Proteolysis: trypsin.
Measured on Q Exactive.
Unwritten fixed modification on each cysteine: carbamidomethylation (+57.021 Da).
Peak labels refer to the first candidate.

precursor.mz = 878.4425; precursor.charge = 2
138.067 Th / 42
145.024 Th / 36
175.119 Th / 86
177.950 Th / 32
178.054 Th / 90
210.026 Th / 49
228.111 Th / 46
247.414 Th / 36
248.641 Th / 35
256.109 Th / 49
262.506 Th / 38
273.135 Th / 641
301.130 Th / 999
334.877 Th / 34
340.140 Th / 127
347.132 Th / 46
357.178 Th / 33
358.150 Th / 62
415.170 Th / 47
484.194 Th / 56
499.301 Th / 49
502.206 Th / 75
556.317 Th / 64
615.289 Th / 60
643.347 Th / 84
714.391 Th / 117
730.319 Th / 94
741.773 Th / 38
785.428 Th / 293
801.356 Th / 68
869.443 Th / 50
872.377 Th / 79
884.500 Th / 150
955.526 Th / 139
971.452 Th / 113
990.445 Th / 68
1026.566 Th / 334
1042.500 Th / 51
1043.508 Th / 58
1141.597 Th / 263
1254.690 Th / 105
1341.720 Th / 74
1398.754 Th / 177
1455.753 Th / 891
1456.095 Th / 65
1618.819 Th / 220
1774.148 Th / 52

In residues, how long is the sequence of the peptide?
Its length is 19 residues.

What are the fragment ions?
- y1+, 175.119
- a2+, 273.135
- b2+, 301.130
- b3-H2O+, 340.140
- int(DAAV), 357.178
- b3+, 358.150
- b4+, 415.170
- b5-H2O+, 484.194
- y5+, 499.301
- b5+, 502.206
- y6+, 556.317
- b6+, 615.289
- y7+, 643.347
- y8+, 714.391
- b7+, 730.319
- y9+, 785.428
- b8+, 801.356
- precursor-H2O++, 869.443
- b9+, 872.377
- y10+, 884.500
- y11+, 955.526
- b10+, 971.452
- y12+, 1026.566
- b11+, 1042.500
- b11+ iso1, 1043.508
- y13+, 1141.597
- y14+, 1254.690
- y15+, 1341.720
- y16+, 1398.754
- y17+, 1455.753
- y18+, 1618.819

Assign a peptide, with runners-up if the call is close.
HYGGSLDAAVAASGPGVAR
Estimated confidence: 99%
Not ruled out: none close

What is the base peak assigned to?
You are looking at b2+ at m/z 301.130, which corresponds to the first 2 residues (HY), charge 1+.